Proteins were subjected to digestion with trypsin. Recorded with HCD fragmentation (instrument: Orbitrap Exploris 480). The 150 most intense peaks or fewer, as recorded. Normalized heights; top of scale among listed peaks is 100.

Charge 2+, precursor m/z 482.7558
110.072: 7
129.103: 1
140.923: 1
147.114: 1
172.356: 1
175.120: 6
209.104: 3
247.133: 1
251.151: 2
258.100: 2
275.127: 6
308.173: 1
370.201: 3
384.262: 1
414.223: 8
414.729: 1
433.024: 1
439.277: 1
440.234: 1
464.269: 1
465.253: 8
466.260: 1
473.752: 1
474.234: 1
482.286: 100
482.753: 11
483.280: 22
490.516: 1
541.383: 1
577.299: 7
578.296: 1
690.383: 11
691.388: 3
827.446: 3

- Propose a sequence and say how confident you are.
  HHLHQHR
Certainty: high, 99%

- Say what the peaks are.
  110.072 H immonium; 175.120 y1+; 247.133 a2+; 251.151 HL internal; 275.127 b2+; 370.201 b3-H2O+; 414.223 y6++; 440.234 y3+; 473.752 prec-H2O++; 482.753 prec++; 577.299 y4+; 690.383 y5+; 691.388 y5+ iso1; 827.446 y6+